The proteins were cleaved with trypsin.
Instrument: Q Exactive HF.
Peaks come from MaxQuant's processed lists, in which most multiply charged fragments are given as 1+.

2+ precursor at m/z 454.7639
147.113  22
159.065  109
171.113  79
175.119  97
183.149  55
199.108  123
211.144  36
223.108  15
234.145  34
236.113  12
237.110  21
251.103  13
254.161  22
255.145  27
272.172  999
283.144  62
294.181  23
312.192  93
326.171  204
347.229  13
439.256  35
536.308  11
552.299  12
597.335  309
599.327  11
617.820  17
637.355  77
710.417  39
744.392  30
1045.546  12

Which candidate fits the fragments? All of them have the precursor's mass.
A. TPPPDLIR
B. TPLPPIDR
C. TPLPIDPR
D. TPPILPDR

TPLPIDPR (C). Ion matches (b and y): 3 for A, 5 for B, 7 for C and 3 for D.

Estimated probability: 98%
Peaks accounted for:
175.119,y1
272.172,y2
597.335,y5
710.417,y6
199.108,b2
312.192,b3
637.355,b6
254.161,y2-H2O
255.145,y2-NH3
294.181,b3-H2O
171.113,a2
183.149,int(PL-CO)
211.144,int(PL)
326.171,int(PID)
439.256,int(LPID)
536.308,int(PLPID)